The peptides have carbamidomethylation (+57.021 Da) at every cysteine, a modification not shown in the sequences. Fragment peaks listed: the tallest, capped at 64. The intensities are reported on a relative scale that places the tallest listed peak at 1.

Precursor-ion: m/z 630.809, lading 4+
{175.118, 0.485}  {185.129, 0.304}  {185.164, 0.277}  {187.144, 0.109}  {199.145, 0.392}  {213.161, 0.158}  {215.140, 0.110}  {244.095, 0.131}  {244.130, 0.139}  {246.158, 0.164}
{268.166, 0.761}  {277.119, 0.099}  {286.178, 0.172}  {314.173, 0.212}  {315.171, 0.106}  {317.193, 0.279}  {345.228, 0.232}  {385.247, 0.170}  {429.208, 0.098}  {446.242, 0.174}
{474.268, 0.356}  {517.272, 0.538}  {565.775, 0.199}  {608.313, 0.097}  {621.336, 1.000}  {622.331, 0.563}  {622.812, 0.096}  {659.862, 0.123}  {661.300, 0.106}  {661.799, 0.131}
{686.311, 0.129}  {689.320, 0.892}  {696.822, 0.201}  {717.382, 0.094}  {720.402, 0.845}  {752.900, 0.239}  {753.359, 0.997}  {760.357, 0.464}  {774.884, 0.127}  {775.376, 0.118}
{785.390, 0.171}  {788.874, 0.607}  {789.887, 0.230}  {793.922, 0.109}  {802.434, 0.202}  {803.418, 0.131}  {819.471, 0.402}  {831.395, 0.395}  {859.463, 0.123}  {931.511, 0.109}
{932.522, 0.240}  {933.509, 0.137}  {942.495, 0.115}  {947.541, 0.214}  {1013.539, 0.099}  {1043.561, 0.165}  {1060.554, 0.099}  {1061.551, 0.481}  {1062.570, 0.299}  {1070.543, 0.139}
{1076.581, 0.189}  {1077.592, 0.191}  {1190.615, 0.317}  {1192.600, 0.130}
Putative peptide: IAEVENEHHAIFDAIAAGDAEAAR (confidence 99%)
Molecular formula: C108H166N32O38
Intensity explained: 36%
Backbone bonds with an ion: 13 of 23
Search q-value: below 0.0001
Protein's organism: Cupriavidus metallidurans
Observed mass: 2519.207 Da
Matched peaks:
{175.118, 0.485} [y1+]  {185.129, 0.304} [b2+]  {185.164, 0.277} [unassigned]  {187.144, 0.109} [unassigned]  {199.145, 0.392} [unassigned]  {213.161, 0.158} [unassigned]  {215.140, 0.110} [unassigned]  {244.095, 0.131} [internal-AGD]  {244.130, 0.139} [unassigned]  {246.158, 0.164} [y2+]
{268.166, 0.761} [unassigned]  {277.119, 0.099} [unassigned]  {286.178, 0.172} [a3+]  {314.173, 0.212} [b3+]  {315.171, 0.106} [unassigned]  {317.193, 0.279} [y3+]  {345.228, 0.232} [unassigned]  {385.247, 0.170} [unassigned]  {429.208, 0.098} [y4-NH3+]  {446.242, 0.174} [y4+]
{474.268, 0.356} [unassigned]  {517.272, 0.538} [y5+]  {565.775, 0.199} [b10++]  {608.313, 0.097} [unassigned]  {621.336, 1.000} [unassigned]  {622.331, 0.563} [unassigned]  {622.812, 0.096} [unassigned]  {659.862, 0.123} [unassigned]  {661.300, 0.106} [unassigned]  {661.799, 0.131} [unassigned]
{686.311, 0.129} [unassigned]  {689.320, 0.892} [y7+]  {696.822, 0.201} [unassigned]  {717.382, 0.094} [unassigned]  {720.402, 0.845} [unassigned]  {752.900, 0.239} [unassigned]  {753.359, 0.997} [b13++]  {760.357, 0.464} [y8+]  {774.884, 0.127} [unassigned]  {775.376, 0.118} [unassigned]
{785.390, 0.171} [unassigned]  {788.874, 0.607} [b14++]  {789.887, 0.230} [unassigned]  {793.922, 0.109} [unassigned]  {802.434, 0.202} [unassigned]  {803.418, 0.131} [unassigned]  {819.471, 0.402} [unassigned]  {831.395, 0.395} [y9+]  {859.463, 0.123} [unassigned]  {931.511, 0.109} [unassigned]
{932.522, 0.240} [unassigned]  {933.509, 0.137} [unassigned]  {942.495, 0.115} [unassigned]  {947.541, 0.214} [unassigned]  {1013.539, 0.099} [unassigned]  {1043.561, 0.165} [unassigned]  {1060.554, 0.099} [unassigned]  {1061.551, 0.481} [unassigned]  {1062.570, 0.299} [unassigned]  {1070.543, 0.139} [unassigned]
{1076.581, 0.189} [unassigned]  {1077.592, 0.191} [unassigned]  {1190.615, 0.317} [unassigned]  {1192.600, 0.130} [unassigned]
Probable second peptide in the scan: ATLVADKNEQVVFEVAR (3+, m/z 630.34): b4+ 385.247, y4+ 474.268, y5+ 621.336, y6+ 720.402, y7+ 819.471, b9+ 942.495, b10+ 1070.543, y9+ 1076.581, y10+ 1190.615

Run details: Material from Cupriavidus metallidurans CH34 was analysed. Recorded for this sample: medium: Tris-buffered mineral salt medium with sodium gluconate. Proteins were proteolysed with trypsin. Spectra were acquired by HCD fragmentation; the instrument was Orbitrap Exploris 480.